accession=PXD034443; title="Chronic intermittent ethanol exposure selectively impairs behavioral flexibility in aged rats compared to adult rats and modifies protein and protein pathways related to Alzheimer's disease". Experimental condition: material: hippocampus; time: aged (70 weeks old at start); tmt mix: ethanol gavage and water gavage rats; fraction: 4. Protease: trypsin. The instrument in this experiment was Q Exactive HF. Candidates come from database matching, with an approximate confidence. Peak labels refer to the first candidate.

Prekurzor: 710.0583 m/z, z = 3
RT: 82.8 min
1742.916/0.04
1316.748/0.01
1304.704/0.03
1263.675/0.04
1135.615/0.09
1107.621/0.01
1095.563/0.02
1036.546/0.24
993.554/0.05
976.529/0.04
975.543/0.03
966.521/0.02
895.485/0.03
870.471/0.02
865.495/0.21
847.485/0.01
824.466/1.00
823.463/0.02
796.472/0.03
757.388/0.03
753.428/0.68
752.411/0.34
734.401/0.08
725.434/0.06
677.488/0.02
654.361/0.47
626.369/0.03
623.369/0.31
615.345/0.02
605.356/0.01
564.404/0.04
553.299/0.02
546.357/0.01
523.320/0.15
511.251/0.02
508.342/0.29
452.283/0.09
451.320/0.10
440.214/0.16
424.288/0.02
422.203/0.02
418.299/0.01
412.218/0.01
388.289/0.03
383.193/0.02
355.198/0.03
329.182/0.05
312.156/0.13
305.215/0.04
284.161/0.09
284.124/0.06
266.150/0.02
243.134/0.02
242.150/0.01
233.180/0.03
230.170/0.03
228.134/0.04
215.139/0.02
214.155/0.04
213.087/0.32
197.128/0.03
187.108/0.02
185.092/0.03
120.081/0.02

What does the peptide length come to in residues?
The peptide has 14 residues.

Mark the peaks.
824.466 b5; 753.428 b4; 654.361 b3; 752.411 y4; 213.087 int. PD; 623.369 y3; 508.342 y2; 1036.546 b7; 865.495 y5; 440.214 int. PDVQ; 523.320 b2; 312.156 int. PDV; 451.320 y1; 452.283 b1; 1135.615 b8; 734.401 y4-H2O; 284.124 int. APD; 725.434 a4; 993.554 y6; 976.529 y6-NH3; 1263.675 b9; 305.215 tag ion; 228.134 int. VQ; 214.155 int. QI-CO; 1304.704 y9; 185.092 int. PD-CO; 975.543 y6-H2O; 626.369 a3; 796.472 a5; 215.139 int. IE-CO; 383.193 int. VAPD; 120.081 Imm-F; 424.288 a1; 243.134 int. IE; 553.299 int. PDVQI; 1107.621 a8; 242.150 int. QI; 847.485 y5-H2O; 605.356 y3-H2O

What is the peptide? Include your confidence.
[TMTpro]-FAMVAPDVQIEDGK[TMTpro]
Estimated confidence: almost certain, 99%

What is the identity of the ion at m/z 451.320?
m/z 451.320 is assigned as y1, that is, the last residue (K), charge 1+.

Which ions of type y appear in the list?
y1, y2, y3, y4, y5, y6 and y9.

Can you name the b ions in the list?
b1, b2, b3, b4, b5, b7, b8 and b9.